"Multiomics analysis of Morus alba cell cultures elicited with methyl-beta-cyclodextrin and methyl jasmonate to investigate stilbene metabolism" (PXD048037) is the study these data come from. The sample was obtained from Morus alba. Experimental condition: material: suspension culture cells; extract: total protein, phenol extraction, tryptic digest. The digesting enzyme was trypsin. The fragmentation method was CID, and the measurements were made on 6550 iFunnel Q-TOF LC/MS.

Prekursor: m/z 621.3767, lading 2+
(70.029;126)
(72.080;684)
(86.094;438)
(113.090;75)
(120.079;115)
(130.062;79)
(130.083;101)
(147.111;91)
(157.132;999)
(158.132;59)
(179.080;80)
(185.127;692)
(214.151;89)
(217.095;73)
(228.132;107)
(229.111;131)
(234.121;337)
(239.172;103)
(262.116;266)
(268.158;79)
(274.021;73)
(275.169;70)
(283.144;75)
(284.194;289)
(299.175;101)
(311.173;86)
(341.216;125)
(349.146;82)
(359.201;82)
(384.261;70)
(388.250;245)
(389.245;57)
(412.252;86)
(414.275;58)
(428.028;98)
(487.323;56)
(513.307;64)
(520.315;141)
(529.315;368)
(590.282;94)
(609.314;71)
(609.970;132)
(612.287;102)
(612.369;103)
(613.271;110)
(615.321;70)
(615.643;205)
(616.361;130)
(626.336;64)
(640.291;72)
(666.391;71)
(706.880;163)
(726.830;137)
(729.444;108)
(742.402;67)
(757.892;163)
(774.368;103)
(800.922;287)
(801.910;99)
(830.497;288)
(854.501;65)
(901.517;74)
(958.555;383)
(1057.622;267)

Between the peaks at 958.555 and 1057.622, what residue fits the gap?
Observed difference: 99.067. Matching residue: valine (V). Residue mass: 99.068.

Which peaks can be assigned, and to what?
147.11	y1+ +K
275.17	y2+ +Q
388.25	y3+ +I
487.32	y4+ +V
616.36	y5+ +E
729.44	y6+ +L
830.50	y7+ +T
901.52	y8+ +A
958.56	y9+ +G
1057.62	y10+ +V
529.32	y10++
185.13	b2+ +AI
284.19	b3+ +V
341.22	b4+ +G
412.25	b5+ +A
513.31	b6+ +T
854.50	b9+ +LEV
520.32	y10-H2O++
157.13	a2+
384.26	a5+
612.37	precursor-H2O++
228.13	internal-VGA
72.08	immonium V
86.09	immonium L/I

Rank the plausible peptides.
AIVGATLEVIQK
ID confidence: secure, 99%
Other contenders: none close

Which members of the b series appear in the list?
b2, b3, b4, b5, b6 and b9.

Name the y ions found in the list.
y1, y2, y3, y4, y5, y6, y7, y8, y9 and y10.

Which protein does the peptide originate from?
Large ribosomal subunit protein eL24 (L484_010561, W9SJ04, Morus notabilis), residues 149 to 160; the same sequence is also encoded elsewhere (other genes: 1).